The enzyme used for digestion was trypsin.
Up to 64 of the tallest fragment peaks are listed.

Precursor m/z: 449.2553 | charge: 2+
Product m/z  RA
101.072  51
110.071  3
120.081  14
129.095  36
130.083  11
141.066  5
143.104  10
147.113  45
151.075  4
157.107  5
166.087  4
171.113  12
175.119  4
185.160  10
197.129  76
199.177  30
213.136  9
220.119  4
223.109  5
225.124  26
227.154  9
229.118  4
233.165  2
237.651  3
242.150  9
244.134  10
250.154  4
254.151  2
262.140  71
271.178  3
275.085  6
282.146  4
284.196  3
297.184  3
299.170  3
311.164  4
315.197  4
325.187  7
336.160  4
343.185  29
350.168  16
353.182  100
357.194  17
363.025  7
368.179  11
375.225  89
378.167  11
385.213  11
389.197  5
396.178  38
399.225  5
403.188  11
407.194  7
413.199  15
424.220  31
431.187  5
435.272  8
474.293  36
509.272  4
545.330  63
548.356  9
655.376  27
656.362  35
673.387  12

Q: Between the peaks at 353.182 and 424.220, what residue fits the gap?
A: A gap of 71.038 fits alanine (A), residue mass 71.037.

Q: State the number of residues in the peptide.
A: A total of 8 residues.

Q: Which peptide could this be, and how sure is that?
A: (-17.03)-QLQAVLDK - confident, 99%

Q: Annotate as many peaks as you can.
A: 101.072: imm. Q, 147.113: y1, 171.113: internal AV, 197.129: a2, 225.124: b2, 229.118: internal LD, 237.651: y4²⁺, 242.150: internal LQ, 262.140: y2, 284.196: internal AVL, 299.170: internal QAV, 325.187: a3, 336.160: b3-NH3, 353.182: b3, 375.225: y3, 399.225: internal AVLD, 407.194: b4-NH3, 424.220: b4, 474.293: y4, 545.330: y5, 655.376: y6-H2O, 656.362: y6-NH3, 673.387: y6

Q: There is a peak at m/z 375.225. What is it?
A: m/z 375.225 is identified as y3, representing the last 3 residues (LDK), charge 1+.

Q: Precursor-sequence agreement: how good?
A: -0.8 ppm, based on a calculated m/z of 449.2556.

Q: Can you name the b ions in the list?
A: b2, b3 and b4.